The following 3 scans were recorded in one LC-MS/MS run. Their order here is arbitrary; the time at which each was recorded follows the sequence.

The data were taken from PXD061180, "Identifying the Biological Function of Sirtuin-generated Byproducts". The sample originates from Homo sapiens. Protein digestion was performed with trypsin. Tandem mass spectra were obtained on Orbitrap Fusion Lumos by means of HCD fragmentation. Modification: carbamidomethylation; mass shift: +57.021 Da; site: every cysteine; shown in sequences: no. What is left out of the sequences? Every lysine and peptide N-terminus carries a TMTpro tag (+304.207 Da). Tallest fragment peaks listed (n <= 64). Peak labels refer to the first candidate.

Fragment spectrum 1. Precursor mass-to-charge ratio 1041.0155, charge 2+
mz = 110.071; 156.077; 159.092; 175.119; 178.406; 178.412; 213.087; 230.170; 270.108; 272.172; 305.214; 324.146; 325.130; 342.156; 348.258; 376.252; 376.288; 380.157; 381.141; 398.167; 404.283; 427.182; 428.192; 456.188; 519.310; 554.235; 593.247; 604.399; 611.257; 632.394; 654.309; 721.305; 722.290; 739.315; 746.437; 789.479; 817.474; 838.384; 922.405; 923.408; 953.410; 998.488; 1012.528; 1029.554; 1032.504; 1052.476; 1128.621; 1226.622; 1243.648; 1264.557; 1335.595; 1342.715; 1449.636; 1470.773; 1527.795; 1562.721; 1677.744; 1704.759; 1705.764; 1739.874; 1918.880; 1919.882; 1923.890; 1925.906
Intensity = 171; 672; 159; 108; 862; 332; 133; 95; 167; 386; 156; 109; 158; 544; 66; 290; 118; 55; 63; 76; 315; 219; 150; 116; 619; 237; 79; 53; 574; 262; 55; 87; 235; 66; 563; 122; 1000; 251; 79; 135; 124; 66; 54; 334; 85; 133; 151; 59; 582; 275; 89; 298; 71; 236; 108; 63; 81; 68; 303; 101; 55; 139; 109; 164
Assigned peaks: 156.077 = y1 +H | 342.156 = y2 +W | 554.235 = y4 +PD | 611.257 = y5 +G | 739.315 = y6 +Q | 838.384 = y7 +V | 953.410 = y8 +D | 1052.476 = y9 +V | 1264.557 = y11 +PD | 1335.595 = y12 +A | 1449.636 = y13 +N | 1562.721 = y14 +I | 1677.744 = y15 +D | 404.283 = b1 +V | 519.310 = b2 +D | 632.394 = b3 +I | 746.437 = b4 +N | 817.474 = b5 +A | 1029.554 = b7 +PD | 1128.621 = b8 +V | 1243.648 = b9 +D | 1342.715 = b10 +V | 1470.773 = b11 +Q | 1527.795 = b12 +G | 1739.874 = b14 +PD | 324.146 = y2-H2O | 593.247 = y5-H2O | 721.305 = y6-H2O | 722.290 = y6-NH3 | 1012.528 = b7-NH3 | 1226.622 = b9-NH3 | 376.288 = a1 | 604.399 = a3 | 789.479 = a5 | 1032.504 = prec-NH3++ | 213.087 = internal PD | 270.108 = internal GPD | 398.167 = internal NAPD | 427.182 = internal PDVD | 456.188 = internal GPDW | 654.309 = internal PDVDVQ | 110.071 = imm(H) | 159.092 = imm(W) | 305.214 = whole tag
Best hit: VDINAPDVDVQGPDWH
Assignment confidence: 0.99
Could also be: none found
Eluted at 59.0 min

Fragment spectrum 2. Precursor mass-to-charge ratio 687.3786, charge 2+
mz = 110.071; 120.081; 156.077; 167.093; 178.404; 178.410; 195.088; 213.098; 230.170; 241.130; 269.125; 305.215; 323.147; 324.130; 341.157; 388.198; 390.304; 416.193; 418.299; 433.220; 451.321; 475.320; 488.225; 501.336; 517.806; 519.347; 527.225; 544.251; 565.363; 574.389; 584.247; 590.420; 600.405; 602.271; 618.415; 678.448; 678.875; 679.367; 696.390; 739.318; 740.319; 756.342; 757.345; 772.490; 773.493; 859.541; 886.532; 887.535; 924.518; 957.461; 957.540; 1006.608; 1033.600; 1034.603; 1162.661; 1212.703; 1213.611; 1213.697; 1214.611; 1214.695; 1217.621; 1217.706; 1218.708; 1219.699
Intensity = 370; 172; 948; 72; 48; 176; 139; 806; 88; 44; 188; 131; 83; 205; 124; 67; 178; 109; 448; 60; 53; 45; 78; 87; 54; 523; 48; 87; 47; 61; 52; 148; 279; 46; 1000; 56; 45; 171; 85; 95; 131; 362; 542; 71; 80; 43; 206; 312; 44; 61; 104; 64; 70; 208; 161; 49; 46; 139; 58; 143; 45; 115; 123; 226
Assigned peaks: 156.077 = y1 +H | 213.098 = y2 +G | 341.157 = y3 +Q | 488.225 = y4 +F | 602.271 = y5 +N | 756.342 = y7 +PG | 418.299 = b1 +I | 519.347 = b2 +T | 618.415 = b3 +V | 772.490 = b5 +PG | 886.532 = b6 +N | 1033.600 = b7 +F | 195.088 = y2-H2O | 323.147 = y3-H2O | 324.130 = y3-NH3 | 739.318 = y7-NH3 | 501.336 = b2-H2O | 600.405 = b3-H2O | 390.304 = a1 | 590.420 = a3 | 269.125 = internal PGN | 416.193 = internal PGNF | 544.251 = internal PGNFQ | 110.071 = imm(H) | 120.081 = imm(F) | 305.215 = whole tag
Best hit: ITVPGNFQGH
Assignment confidence: 0.99
Could also be: none found
Eluted at 31.3 min

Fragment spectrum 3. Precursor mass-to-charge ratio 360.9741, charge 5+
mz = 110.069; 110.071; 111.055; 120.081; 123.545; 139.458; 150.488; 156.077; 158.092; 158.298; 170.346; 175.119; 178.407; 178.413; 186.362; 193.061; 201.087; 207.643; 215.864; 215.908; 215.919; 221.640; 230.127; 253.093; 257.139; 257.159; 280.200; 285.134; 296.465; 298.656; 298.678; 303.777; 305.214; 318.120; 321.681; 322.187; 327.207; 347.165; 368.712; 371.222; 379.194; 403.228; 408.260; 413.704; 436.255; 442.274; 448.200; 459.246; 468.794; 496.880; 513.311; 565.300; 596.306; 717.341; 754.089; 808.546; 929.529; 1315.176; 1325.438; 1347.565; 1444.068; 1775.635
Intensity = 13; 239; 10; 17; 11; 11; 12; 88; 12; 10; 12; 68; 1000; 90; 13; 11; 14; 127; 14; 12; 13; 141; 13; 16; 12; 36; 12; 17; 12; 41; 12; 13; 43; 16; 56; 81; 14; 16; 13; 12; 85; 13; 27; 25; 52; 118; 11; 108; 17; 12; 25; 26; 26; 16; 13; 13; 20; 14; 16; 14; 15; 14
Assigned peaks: 175.119 = y1 +R | 322.187 = y2 +F | 459.246 = y3 +H | 230.127 = y3++ | 596.306 = y4 +H | 298.656 = y4++ | 442.274 = b1 +H | 221.640 = b1++ | 513.311 = b2 +A | 257.159 = b2++ | 321.681 = b3++ +E | 379.194 = b4++ +D | 158.092 = y1-NH3 | 347.165 = y5-H2O++ | 413.704 = b5-H2O++ | 110.071 = imm(H) | 120.081 = imm(F) | 305.214 = whole tag
Best hit: HAEDSVM[+15.9949]DHHFR
Assignment confidence: 0.99
Could also be: none found
Eluted at 8.6 min